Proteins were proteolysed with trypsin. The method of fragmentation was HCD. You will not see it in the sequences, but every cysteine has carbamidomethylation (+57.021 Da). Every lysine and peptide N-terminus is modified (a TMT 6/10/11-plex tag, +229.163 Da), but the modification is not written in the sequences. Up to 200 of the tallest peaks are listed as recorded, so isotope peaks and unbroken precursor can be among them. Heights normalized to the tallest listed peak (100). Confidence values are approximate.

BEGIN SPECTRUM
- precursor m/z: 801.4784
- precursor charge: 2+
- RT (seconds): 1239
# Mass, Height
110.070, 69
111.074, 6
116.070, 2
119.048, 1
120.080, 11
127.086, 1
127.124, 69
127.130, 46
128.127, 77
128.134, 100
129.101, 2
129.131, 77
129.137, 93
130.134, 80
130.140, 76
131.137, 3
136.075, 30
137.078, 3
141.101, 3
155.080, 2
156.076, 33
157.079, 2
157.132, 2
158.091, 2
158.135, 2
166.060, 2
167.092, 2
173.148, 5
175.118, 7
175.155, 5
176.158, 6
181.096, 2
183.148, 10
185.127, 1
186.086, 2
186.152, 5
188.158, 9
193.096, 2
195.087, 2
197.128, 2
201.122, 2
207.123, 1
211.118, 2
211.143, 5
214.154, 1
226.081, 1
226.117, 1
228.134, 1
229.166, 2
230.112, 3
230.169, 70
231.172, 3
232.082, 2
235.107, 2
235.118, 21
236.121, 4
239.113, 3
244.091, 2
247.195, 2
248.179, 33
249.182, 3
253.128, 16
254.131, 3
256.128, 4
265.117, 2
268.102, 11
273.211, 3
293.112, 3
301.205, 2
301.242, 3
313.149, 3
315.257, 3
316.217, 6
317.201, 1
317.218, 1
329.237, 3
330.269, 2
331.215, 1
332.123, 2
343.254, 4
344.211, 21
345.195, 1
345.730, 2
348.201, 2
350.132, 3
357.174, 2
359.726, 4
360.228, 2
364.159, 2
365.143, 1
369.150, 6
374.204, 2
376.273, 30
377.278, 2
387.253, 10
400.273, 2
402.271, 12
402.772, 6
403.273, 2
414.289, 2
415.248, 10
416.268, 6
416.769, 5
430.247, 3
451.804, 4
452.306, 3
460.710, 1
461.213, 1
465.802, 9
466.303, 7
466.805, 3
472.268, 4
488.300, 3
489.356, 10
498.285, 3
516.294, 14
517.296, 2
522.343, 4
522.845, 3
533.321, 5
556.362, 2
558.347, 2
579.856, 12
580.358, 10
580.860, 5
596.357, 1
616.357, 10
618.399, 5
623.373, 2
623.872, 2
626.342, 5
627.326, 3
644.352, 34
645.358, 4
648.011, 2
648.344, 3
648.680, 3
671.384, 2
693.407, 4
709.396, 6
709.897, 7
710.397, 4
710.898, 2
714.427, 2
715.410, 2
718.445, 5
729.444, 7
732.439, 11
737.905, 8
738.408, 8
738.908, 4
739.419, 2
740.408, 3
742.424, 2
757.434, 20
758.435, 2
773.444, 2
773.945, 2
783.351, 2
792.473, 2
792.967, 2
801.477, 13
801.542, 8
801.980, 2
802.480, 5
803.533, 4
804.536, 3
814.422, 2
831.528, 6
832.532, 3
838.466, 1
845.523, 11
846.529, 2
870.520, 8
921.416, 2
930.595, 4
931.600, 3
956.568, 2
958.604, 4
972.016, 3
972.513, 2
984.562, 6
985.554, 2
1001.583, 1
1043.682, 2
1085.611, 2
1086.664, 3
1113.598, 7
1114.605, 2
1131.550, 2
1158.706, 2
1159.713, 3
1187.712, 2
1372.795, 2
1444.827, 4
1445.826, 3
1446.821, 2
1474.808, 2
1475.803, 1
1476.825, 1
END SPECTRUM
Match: NATQILNEIK
Certainty: confident, 99%
Competing matches: none
PTMs: only the fixed ones | Precursor mass error: -8.2 ppm | Explained intensity: 59% | Backbone bonds with an ion: 9 of 9 | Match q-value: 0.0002 | Measured neutral mass: 1600.942 Da | Stretches of unproven order: none
Annotated peaks:
127.124 → tag reporter
127.130 → tag reporter
128.127 → tag reporter
128.134 → tag reporter
129.131 → tag reporter
129.137 → tag reporter
130.134 → tag reporter
130.140 → tag reporter
131.137 → tag reporter
230.169 → intact tag
231.172 → intact tag+i
316.217 → a1
317.218 → a1+i
344.211 → b1
357.174 → int(LNE)
376.273 → y1
377.278 → y1+i
387.253 → a2
415.248 → b2
488.300 → a3
489.356 → y2
498.285 → b3-18
516.294 → b3
517.296 → b3+i
616.357 → a4
618.399 → y3
626.342 → b4-18
627.326 → b4-17
644.352 → b4
645.358 → b4+i
714.427 → y4-18
715.410 → y4-17
729.444 → a5
732.439 → y4
740.408 → b5-17
757.434 → b5
758.435 → b5+i
792.473 → prec-18^2
792.967 → prec-17^2
801.477 → prec^2
801.980 → prec^2+i
845.523 → y5
846.529 → y5+i
870.520 → b6
956.568 → a7
958.604 → y6
984.562 → b7
1085.611 → a8
1086.664 → y7
1113.598 → b8
1114.605 → b8+i
1187.712 → y8